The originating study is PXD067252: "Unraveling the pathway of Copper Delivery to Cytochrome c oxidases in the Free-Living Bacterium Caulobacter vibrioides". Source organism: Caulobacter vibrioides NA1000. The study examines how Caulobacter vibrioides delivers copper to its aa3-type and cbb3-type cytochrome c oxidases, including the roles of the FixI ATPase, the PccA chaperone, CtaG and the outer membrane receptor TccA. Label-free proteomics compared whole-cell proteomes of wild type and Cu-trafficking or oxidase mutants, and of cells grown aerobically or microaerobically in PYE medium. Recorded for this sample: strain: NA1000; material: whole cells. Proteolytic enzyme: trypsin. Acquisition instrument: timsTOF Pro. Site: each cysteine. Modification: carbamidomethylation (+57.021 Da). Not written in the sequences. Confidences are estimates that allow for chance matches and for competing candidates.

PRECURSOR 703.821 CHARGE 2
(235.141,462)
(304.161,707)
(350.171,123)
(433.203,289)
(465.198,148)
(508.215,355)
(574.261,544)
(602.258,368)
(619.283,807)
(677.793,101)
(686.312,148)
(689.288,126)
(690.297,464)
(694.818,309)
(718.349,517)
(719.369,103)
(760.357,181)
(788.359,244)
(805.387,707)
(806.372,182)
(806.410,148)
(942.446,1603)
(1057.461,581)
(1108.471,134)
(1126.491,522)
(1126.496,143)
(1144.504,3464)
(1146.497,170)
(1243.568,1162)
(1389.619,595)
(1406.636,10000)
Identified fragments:
235.14	a2
304.16	y2
350.17	b3
433.20	y3
465.20	b4
574.26	a5
602.26	b5
619.28	y4
689.29	b6
694.82	parent-H2O 2+
718.35	y5
760.36	a7
788.36	b7
805.39	y6
942.45	y7
1057.46	y8
1126.49	y9-H2O
1144.50	y9
1243.57	y10
1406.64	parent
Proposed sequence: YVSDHSVWEER (0.99)
Modified residues: none
Matched intensity: 90%
Bond coverage: 9 of 10
Source protein: Acyl-CoA dehydrogenase (CCNA_00726, A0A0H3C5E8)
Residues: 305-315
Precursor neutral mass: 1405.627 Da
Order taken from the database: E10-R11